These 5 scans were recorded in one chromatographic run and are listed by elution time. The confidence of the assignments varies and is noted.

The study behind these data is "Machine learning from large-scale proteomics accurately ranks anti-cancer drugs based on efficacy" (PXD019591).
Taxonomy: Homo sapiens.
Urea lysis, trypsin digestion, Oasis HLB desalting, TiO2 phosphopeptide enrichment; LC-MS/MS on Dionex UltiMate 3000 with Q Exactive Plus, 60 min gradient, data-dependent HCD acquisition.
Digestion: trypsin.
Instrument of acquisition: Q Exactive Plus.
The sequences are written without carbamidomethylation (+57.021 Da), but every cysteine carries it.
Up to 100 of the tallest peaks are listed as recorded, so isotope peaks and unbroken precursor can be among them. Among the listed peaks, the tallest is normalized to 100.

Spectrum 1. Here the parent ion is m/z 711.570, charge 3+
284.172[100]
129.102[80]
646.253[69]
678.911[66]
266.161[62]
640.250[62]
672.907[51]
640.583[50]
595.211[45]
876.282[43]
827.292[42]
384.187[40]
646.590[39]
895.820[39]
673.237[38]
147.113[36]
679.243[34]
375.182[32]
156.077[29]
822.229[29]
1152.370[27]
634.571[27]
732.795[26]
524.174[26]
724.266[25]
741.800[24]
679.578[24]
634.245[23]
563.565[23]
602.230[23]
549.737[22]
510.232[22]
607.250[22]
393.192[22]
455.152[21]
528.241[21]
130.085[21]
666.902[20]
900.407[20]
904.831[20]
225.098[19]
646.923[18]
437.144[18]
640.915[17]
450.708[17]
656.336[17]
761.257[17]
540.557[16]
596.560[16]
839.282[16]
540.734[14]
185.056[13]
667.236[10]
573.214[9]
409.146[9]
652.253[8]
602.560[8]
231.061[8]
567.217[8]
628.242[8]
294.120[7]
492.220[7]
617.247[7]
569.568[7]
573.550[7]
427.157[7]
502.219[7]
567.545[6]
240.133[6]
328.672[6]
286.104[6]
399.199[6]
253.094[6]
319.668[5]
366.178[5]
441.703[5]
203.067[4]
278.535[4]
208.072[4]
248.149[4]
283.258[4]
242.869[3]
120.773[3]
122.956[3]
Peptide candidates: {"DDSHS[+79.9663]AEDS[+79.9663]EDEKEDHK": "90%", "DDS[+79.9663]HSAEDS[+79.9663]EDEKEDHK": "10%"}
These differ only in where the modification sits.
What each peak is for the first candidate:
* 129.102 = y1-H2O
* 130.085 = y1-NH3
* 147.113 = y1
* 203.067 = a2
* 225.098 = int SH
* 231.061 = b2
* 253.094 = int DH
* 266.161 = y2-H2O
* 284.172 = y2
* 319.668 = y5-H2O(2+)
* 328.672 = y5(2+)
* 384.187 = y6-H2O(2+)
* 393.192 = y6(2+)
* 399.199 = y3
* 427.157 = a4
* 437.144 = b4-H2O
* 441.703 = y7-H2O(2+)
* 450.708 = y7(2+)
* 455.152 = b4
* 510.232 = y4-H2O
* 524.174 = b5-H3PO4
* 528.241 = y4
* 549.737 = y9-H3PO4(2+)
* 595.211 = b6-H3PO4
* 607.250 = y10-H3PO4(2+)
* 656.336 = y5
* 678.911 = prec-H3PO4(3+)
* 679.243 = prec-H3PO4(3+) 13C
* 679.578 = prec-H3PO4(3+) 13C2
* 822.229 = b7
* 839.282 = b8-H3PO4
* 876.282 = b15-H3PO4(2+)
* 900.407 = y7

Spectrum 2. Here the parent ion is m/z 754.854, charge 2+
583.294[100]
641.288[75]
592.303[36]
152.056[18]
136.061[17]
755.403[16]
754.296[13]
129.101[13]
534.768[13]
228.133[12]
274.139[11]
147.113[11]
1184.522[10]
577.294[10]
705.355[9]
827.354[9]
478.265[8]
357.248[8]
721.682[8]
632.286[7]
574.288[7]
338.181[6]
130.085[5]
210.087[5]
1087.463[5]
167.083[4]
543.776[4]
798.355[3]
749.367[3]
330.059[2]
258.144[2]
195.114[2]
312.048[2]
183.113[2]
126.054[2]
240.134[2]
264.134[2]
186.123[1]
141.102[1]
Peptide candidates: {"INPPSSGGTSSS[+79.9663]PIK": "45%", "INPPSSGGTSS[+79.9663]SPIK": "10%", "INPPSS[+79.9663]GGTSSSPIK": "10%", "INPPSSGGTS[+79.9663]SSPIK": "10%"}
These differ only in where the modification sits.
What each peak is for the first candidate:
* 129.101 = y1-H2O
* 130.085 = y1-NH3
* 147.113 = y1
* 228.133 = b2
* 357.248 = y3
* 543.776 = y12-H3PO4(2+)
* 592.303 = y13-H3PO4(2+)
* 632.286 = y13-H2O(2+)
* 641.288 = y13(2+)
* 1087.463 = y11
* 1184.522 = y12

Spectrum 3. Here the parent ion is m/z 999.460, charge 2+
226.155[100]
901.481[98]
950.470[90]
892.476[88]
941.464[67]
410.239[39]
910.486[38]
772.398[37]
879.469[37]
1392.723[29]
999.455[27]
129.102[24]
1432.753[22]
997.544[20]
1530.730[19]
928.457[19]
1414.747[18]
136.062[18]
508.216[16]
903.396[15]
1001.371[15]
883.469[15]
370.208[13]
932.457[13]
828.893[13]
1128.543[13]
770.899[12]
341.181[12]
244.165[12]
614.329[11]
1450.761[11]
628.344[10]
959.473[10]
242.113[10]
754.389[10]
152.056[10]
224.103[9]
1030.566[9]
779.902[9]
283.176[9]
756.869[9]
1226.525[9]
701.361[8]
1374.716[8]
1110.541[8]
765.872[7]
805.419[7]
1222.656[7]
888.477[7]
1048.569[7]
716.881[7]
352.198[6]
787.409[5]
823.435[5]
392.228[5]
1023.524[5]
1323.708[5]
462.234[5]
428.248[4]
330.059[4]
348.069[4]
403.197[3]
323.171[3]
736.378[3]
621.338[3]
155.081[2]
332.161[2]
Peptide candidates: {"SGPKPFSAPKPQTS[+79.9663]PS[+79.9663]PK": "99%"}
What each peak is:
* 129.102 = y1-H2O
* 224.103 = b3-H2O
* 226.155 = y2-H2O
* 242.113 = b3
* 244.165 = y2
* 283.176 = int GPK
* 332.161 = int PFS
* 352.198 = b4-H2O
* 370.208 = b4
* 403.197 = int PFSA
* 410.239 = y4-H3PO4
* 508.216 = y4
* 614.329 = b6
* 628.344 = int PKPFSA
* 701.361 = b7
* 754.389 = b8-H2O
* 765.872 = y14-H3PO4(2+)
* 772.398 = b8
* 828.893 = b16-H3PO4(2+)
* 903.396 = y8-H3PO4
* 950.470 = prec-H3PO4(2+)
* 997.544 = b10
* 999.455 = prec(2+)
* 1001.371 = y8
* 1128.543 = y10-H3PO4
* 1222.656 = b12
* 1226.525 = y10
* 1323.708 = b13
* 1392.723 = b14-H3PO4
* 1530.730 = y14-H3PO4

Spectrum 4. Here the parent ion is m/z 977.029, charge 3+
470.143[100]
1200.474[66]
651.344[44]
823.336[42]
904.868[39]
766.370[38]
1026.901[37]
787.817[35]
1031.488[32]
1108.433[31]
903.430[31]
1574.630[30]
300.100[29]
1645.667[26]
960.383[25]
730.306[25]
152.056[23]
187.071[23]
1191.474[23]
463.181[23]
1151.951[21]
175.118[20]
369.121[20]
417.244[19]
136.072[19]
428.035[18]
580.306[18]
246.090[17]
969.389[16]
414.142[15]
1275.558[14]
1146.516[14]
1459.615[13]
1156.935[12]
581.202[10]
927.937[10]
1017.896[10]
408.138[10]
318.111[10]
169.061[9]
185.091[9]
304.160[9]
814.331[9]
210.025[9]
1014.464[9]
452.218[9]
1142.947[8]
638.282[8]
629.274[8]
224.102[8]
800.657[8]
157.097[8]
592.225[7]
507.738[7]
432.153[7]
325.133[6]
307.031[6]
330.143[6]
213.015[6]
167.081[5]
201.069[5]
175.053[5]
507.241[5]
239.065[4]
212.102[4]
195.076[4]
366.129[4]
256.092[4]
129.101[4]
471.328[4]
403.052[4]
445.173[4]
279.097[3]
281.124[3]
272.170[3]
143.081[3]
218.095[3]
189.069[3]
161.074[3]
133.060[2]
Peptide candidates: {"EGMNPSYDEYADS[+79.9663]DEDQHDAYLER": "99%"}
What each peak is:
* 157.097 = int PS-CO
* 161.074 = int GM-CO
* 167.081 = int PS-H2O
* 169.061 = b2-H2O
* 175.118 = y1
* 185.091 = int PS
* 187.071 = b2
* 189.069 = int GM
* 212.102 = int NP
* 218.095 = int MN-CO
* 246.090 = int MN
* 279.097 = int YD
* 300.100 = b3-H2O
* 304.160 = y2
* 318.111 = b3
* 366.129 = int SYD
* 408.138 = int YDE
* 414.142 = b4-H2O
* 417.244 = y3
* 432.153 = b4
* 452.218 = y7(2+)
* 463.181 = int PSYD
* 507.241 = y8-H2O(2+)
* 507.738 = y8-NH3(2+)
* 580.306 = y4
* 592.225 = int PSYDE
* 629.274 = y10-H2O(2+)
* 638.282 = y10(2+)
* 651.344 = y5
* 730.306 = y12-H3PO4(2+)
* 766.370 = y6
* 787.817 = y13-H3PO4(2+)
* 823.336 = y14-H3PO4(2+)
* 903.430 = y7
* 904.868 = y15-H3PO4(2+)
* 969.389 = y16-H3PO4(2+)
* 1014.464 = y8-NH3
* 1026.901 = y17-H3PO4(2+)
* 1031.488 = y8
* 1108.433 = y18-H3PO4(2+)
* 1146.516 = y9
* 1151.951 = y19-H3PO4(2+)
* 1200.474 = y20-H3PO4(2+)
* 1275.558 = y10
* 1459.615 = y12-H3PO4
* 1574.630 = y13-H3PO4
* 1645.667 = y14-H3PO4

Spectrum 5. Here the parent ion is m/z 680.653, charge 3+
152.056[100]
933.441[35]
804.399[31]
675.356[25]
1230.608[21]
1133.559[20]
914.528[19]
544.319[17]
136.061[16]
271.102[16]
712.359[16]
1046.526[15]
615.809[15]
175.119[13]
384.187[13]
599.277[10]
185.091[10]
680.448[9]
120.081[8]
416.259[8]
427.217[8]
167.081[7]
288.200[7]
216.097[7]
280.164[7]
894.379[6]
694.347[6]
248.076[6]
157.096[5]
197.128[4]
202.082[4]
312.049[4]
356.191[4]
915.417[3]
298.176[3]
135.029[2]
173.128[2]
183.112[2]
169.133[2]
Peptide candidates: {"SNS[+79.9663]ISQIPSLEEMQQLR": "75%", "SNSIS[+79.9663]QIPSLEEMQQLR": "20%"}
These differ only in where the modification sits.
What each peak is for the first candidate:
* 157.096 = int PS-CO
* 167.081 = int PS-H2O
* 175.119 = y1
* 185.091 = int PS
* 202.082 = b2
* 216.097 = int SQ
* 271.102 = b3-H3PO4
* 280.164 = int IPS-H2O
* 288.200 = y2
* 298.176 = int IPS
* 384.187 = b4-H3PO4
* 416.259 = y3
* 427.217 = int PSLE
* 544.319 = y4
* 599.277 = b6-H3PO4
* 615.809 = y10(2+)
* 675.356 = y5
* 712.359 = b7-H3PO4
* 804.399 = y6
* 933.441 = y7
* 1046.526 = y8
* 1133.559 = y9
* 1230.608 = y10